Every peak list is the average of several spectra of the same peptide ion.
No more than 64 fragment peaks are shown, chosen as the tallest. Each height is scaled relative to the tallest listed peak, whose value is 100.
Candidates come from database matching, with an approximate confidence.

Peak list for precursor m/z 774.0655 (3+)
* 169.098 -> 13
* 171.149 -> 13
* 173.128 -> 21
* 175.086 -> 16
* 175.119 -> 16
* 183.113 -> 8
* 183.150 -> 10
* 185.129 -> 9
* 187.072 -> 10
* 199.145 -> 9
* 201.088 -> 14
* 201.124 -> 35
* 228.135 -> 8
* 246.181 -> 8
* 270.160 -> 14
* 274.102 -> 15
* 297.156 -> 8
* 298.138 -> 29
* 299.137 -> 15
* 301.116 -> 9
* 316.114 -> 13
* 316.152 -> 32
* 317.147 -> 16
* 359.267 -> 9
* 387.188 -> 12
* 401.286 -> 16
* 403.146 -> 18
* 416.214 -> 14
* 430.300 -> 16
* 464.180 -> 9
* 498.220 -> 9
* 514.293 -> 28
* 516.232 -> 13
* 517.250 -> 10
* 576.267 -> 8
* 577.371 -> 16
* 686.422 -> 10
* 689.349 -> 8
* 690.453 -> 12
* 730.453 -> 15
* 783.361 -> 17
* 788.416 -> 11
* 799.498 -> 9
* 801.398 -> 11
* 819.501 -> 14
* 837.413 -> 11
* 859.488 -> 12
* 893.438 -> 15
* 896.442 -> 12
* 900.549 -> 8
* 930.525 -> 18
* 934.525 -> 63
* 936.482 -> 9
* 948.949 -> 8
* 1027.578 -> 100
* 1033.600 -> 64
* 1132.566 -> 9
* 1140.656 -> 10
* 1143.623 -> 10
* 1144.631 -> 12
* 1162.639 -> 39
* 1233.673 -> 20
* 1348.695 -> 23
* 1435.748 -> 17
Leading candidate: STQVY(+15.99)GQDVWLPAETLDLIR - 90%
Calculated mass: 2319.1747 Da; Matched intensity: 26%; Species: Escherichia coli; Stretches of unproven order: S1-Q3, Y5-W10, E14-D17
Assigned peaks: y1 at 175.119, internal-PAE at 298.138, b3-18 at 299.137, internal-GQD at 301.116, b3 at 317.147, y3 at 401.286, b4 at 416.214, y9^2+ at 514.293, y7 at 859.488, y8 at 930.525, y9 at 1027.578, y10 at 1140.656

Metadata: The sample derives from Escherichia coli. Fragmentation was done with HCD.